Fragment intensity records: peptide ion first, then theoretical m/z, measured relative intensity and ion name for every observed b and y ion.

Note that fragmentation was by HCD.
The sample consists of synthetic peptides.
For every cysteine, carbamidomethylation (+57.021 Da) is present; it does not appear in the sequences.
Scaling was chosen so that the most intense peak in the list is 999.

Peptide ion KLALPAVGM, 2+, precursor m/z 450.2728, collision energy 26
MZ 150.058 INT 480 y1
MZ 207.080 INT 969 y2
MZ 242.186 INT 20 b2
MZ 262.184 INT 30 b5²⁺
MZ 297.702 INT 30 b6²⁺
MZ 306.148 INT 120 y3
MZ 313.223 INT 30 b3
MZ 347.237 INT 30 b7²⁺
MZ 375.747 INT 40 b8²⁺
MZ 377.185 INT 10 y4
MZ 426.307 INT 290 b4
MZ 474.238 INT 380 y5
MZ 523.360 INT 20 b5
MZ 587.322 INT 40 y6
MZ 594.397 INT 619 b6
MZ 693.466 INT 999 b7
MZ 750.487 INT 360 b8

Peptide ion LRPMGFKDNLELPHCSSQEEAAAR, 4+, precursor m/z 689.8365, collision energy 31
MZ 175.119 INT 222 y1
MZ 246.156 INT 74 y2
MZ 270.192 INT 333 b2
MZ 317.193 INT 185 y3
MZ 388.230 INT 407 y4
MZ 473.252 INT 407 b8²⁺
MZ 498.286 INT 111 b4
MZ 517.273 INT 444 y5
MZ 530.274 INT 222 b9²⁺
MZ 550.292 INT 222 b14³⁺
MZ 554.738 INT 148 y10²⁺
MZ 555.307 INT 259 b5
MZ 586.816 INT 185 b10²⁺
MZ 603.636 INT 148 b15³⁺
MZ 623.267 INT 333 y11²⁺
MZ 632.647 INT 74 b16³⁺
MZ 646.315 INT 555 y6
MZ 651.337 INT 259 b11²⁺
MZ 661.657 INT 74 b17³⁺
MZ 671.794 INT 999 y12²⁺
MZ 702.376 INT 629 b6
MZ 707.879 INT 296 b12²⁺
MZ 728.336 INT 259 y13²⁺
MZ 747.358 INT 74 b19³⁺
MZ 756.406 INT 185 b13²⁺
MZ 774.374 INT 259 y7
MZ 790.372 INT 148 b20³⁺
MZ 792.857 INT 259 y14²⁺
MZ 824.935 INT 259 b14²⁺
MZ 829.718 INT 111 y22³⁺
MZ 830.471 INT 148 b7
MZ 849.399 INT 148 y15²⁺
MZ 861.406 INT 444 y8
MZ 906.421 INT 148 y16²⁺
MZ 945.497 INT 74 b8
MZ 948.438 INT 666 y9
MZ 963.934 INT 185 y17²⁺
MZ 1027.982 INT 37 y18²⁺
MZ 1108.469 INT 481 y10
MZ 1245.528 INT 111 y11
MZ 1342.580 INT 222 y12

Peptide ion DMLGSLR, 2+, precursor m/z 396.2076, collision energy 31
MZ 175.119 INT 170 y1
MZ 247.075 INT 210 b2
MZ 288.203 INT 30 y2
MZ 375.235 INT 80 y3
MZ 432.257 INT 949 y4
MZ 545.341 INT 999 y5

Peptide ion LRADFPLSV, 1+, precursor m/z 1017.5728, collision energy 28
MZ 270.192 INT 60 b2
MZ 341.230 INT 30 b3
MZ 415.255 INT 260 y4
MZ 456.257 INT 999 b4
MZ 562.324 INT 30 y5
MZ 603.325 INT 380 b5
MZ 813.462 INT 40 b7
MZ 900.494 INT 80 b8

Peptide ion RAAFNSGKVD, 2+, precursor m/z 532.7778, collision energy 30
MZ 233.113 INT 140 y2
MZ 299.183 INT 20 b3
MZ 361.208 INT 50 y3
MZ 416.725 INT 110 b8²⁺
MZ 418.230 INT 20 y4
MZ 446.251 INT 50 b4
MZ 466.259 INT 999 b9²⁺
MZ 505.262 INT 10 y5
MZ 560.294 INT 110 b5
MZ 647.326 INT 180 b6
MZ 704.347 INT 699 b7
MZ 832.442 INT 360 b8

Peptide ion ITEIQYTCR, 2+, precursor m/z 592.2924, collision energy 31
MZ 175.119 INT 60 y1
MZ 215.139 INT 340 b2
MZ 335.150 INT 90 y2
MZ 344.182 INT 240 b3
MZ 364.163 INT 20 y5²⁺
MZ 420.705 INT 40 y6²⁺
MZ 436.197 INT 240 y3
MZ 457.266 INT 40 b4
MZ 535.750 INT 20 y8²⁺
MZ 599.261 INT 659 y4
MZ 727.319 INT 999 y5
MZ 840.403 INT 629 y6
MZ 969.446 INT 879 y7
MZ 1070.494 INT 430 y8

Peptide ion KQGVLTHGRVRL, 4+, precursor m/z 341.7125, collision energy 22
MZ 246.489 INT 50 y6³⁺
MZ 257.161 INT 20 b2
MZ 280.172 INT 60 y7³⁺
MZ 300.701 INT 70 y5²⁺
MZ 314.182 INT 70 b3
MZ 317.866 INT 110 y8³⁺
MZ 369.230 INT 430 y6²⁺
MZ 369.896 INT 30 y10³⁺
MZ 412.583 INT 30 y11³⁺
MZ 413.251 INT 250 b4
MZ 419.754 INT 999 y7²⁺
MZ 476.296 INT 500 y8²⁺
MZ 525.830 INT 30 y9²⁺
MZ 526.335 INT 70 b5
MZ 554.341 INT 30 y10²⁺

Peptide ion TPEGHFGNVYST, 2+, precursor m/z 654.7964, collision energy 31
MZ 120.066 INT 190 y1
MZ 199.108 INT 80 b2
MZ 207.098 INT 500 y2
MZ 328.150 INT 20 b3
MZ 363.664 INT 30 b7²⁺
MZ 370.161 INT 150 y3
MZ 420.685 INT 480 b8²⁺
MZ 470.220 INT 430 b9²⁺
MZ 522.231 INT 90 b5
MZ 551.751 INT 60 b10²⁺
MZ 595.267 INT 60 b11²⁺
MZ 669.299 INT 100 b6
MZ 726.321 INT 60 b7
MZ 840.363 INT 529 b8
MZ 939.432 INT 999 b9
MZ 1102.495 INT 280 b10
MZ 1189.527 INT 30 b11

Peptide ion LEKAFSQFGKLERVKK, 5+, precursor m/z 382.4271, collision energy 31
MZ 147.113 INT 659 y1
MZ 243.134 INT 100 b2
MZ 258.173 INT 30 y6³⁺
MZ 265.692 INT 20 y4²⁺
MZ 275.208 INT 110 y2
MZ 300.871 INT 20 y7³⁺
MZ 319.878 INT 50 y8³⁺
MZ 368.901 INT 140 y9³⁺
MZ 374.276 INT 30 y3
MZ 386.756 INT 220 y6²⁺
MZ 440.598 INT 180 y11³⁺
MZ 450.803 INT 220 y7²⁺
MZ 476.250 INT 60 b8²⁺
MZ 479.314 INT 909 y8²⁺
MZ 489.621 INT 130 y12³⁺
MZ 513.300 INT 220 y13³⁺
MZ 530.377 INT 90 y4
MZ 552.848 INT 999 y9²⁺
MZ 555.998 INT 20 y14³⁺
MZ 616.877 INT 140 y10²⁺
MZ 625.351 INT 60 b11²⁺
MZ 659.420 INT 220 y5
MZ 660.393 INT 649 y11²⁺
MZ 733.928 INT 100 y12²⁺
MZ 769.446 INT 30 y13²⁺
MZ 772.504 INT 400 y6
MZ 900.599 INT 40 y7
MZ 957.620 INT 80 y8
MZ 1104.689 INT 50 y9

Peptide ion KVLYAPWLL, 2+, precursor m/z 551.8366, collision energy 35
MZ 132.102 INT 380 y1
MZ 228.171 INT 30 b2
MZ 245.186 INT 390 y2
MZ 336.708 INT 20 b6²⁺
MZ 341.255 INT 100 b3
MZ 429.747 INT 20 b7²⁺
MZ 431.265 INT 40 y3
MZ 504.318 INT 130 b4
MZ 528.318 INT 120 y4
MZ 575.355 INT 659 b5
MZ 599.355 INT 40 y5
MZ 672.408 INT 280 b6
MZ 858.487 INT 999 b7
MZ 971.571 INT 150 b8

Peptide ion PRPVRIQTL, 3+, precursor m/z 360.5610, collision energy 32
MZ 127.584 INT 31 b2²⁺
MZ 132.102 INT 250 y1
MZ 233.150 INT 73 y2
MZ 254.161 INT 458 b2
MZ 303.695 INT 999 b5²⁺
MZ 360.237 INT 270 b6²⁺
MZ 424.267 INT 572 b7²⁺
MZ 450.282 INT 73 b4
MZ 474.791 INT 83 b8²⁺
MZ 606.383 INT 21 b5
MZ 719.468 INT 21 b6

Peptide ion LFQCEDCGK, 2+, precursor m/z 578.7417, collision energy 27
MZ 147.113 INT 30 y1
MZ 204.134 INT 90 y2
MZ 261.160 INT 400 b2
MZ 364.165 INT 220 y3
MZ 384.636 INT 20 y6²⁺
MZ 389.218 INT 130 b3
MZ 448.665 INT 480 y7²⁺
MZ 479.192 INT 190 y4
MZ 522.200 INT 410 y8²⁺
MZ 549.249 INT 20 b4
MZ 608.234 INT 260 y5
MZ 768.265 INT 949 y6
MZ 793.319 INT 20 b6
MZ 896.324 INT 999 y7
MZ 1043.392 INT 250 y8

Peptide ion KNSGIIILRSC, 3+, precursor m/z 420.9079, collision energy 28
MZ 179.048 INT 110 y1
MZ 243.145 INT 50 b2
MZ 266.081 INT 60 y2
MZ 268.136 INT 20 y4²⁺
MZ 324.679 INT 70 y5²⁺
MZ 330.177 INT 10 b3
MZ 387.199 INT 90 b4
MZ 422.182 INT 200 y3
MZ 498.322 INT 10 b9²⁺
MZ 500.283 INT 679 b5
MZ 535.266 INT 999 y4
MZ 613.367 INT 380 b6
MZ 648.350 INT 799 y5
MZ 726.451 INT 30 b7
MZ 761.434 INT 80 y6